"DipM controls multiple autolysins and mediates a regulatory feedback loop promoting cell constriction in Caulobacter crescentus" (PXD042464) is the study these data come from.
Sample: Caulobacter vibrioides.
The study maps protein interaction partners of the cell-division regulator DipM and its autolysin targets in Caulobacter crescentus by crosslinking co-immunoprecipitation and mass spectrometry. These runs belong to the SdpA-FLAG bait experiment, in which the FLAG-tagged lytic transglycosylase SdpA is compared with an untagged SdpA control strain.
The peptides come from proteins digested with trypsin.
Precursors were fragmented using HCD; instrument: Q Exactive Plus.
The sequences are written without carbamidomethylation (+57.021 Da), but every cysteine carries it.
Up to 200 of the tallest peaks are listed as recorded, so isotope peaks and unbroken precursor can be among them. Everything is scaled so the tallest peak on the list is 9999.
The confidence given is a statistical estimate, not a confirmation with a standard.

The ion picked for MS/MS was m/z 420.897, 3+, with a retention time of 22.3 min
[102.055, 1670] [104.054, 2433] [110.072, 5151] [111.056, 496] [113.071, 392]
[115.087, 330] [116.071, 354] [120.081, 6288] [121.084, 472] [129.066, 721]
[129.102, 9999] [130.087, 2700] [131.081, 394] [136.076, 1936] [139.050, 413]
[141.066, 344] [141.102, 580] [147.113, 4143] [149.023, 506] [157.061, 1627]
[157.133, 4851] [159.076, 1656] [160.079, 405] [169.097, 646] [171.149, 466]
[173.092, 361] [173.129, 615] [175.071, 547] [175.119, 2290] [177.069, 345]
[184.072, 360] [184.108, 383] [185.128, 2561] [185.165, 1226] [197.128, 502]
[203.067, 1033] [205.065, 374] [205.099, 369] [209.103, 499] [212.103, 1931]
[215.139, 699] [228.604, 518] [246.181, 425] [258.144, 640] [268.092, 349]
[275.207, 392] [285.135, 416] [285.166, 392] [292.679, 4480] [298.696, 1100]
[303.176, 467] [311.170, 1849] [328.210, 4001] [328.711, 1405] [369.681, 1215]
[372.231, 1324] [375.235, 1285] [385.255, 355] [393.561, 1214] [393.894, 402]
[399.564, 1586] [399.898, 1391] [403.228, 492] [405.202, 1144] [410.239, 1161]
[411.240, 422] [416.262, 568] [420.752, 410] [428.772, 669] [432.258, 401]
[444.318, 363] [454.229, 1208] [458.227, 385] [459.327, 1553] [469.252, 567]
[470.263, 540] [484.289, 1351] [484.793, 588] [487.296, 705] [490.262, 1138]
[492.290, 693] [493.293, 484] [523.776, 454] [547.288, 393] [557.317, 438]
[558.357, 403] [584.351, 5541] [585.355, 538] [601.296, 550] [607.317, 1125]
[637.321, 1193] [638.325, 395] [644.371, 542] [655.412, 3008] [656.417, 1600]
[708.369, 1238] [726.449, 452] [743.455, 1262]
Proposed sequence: M[Oxidation]GAEIFHALKK
Probability correct: 99%
Elemental formula: C57H93N15O15S
Calculated mass: 1259.6696 Da
Share of listed intensity explained: 41%
From protein: Enolase (eno, B8GW68)
Species: Caulobacter vibrioides
Annotation:
147.113 y1+
275.207 y2+
459.327 y4+
298.696 y5++
743.455 y6+
372.231 y6++
428.772 y7++
557.317 y10++
205.065 b2+
129.102 y1-H2O+
130.087 y1-NH3+
484.289 y8-H2O++
141.066 b2-CH4SO+
212.103 b3-CH4SO+
454.229 b5-CH4SO+
601.296 b6-CH4SO+
177.069 a2+
399.564 p-CH4SO+++
469.252 int. IFHA
102.055 Imm-E
104.054 Imm-M
110.072 Imm-H
120.081 Imm-F
121.084 Imm-F M+1
399.898 p-CH4SO+++ M+1
484.793 y8-H2O++ M+1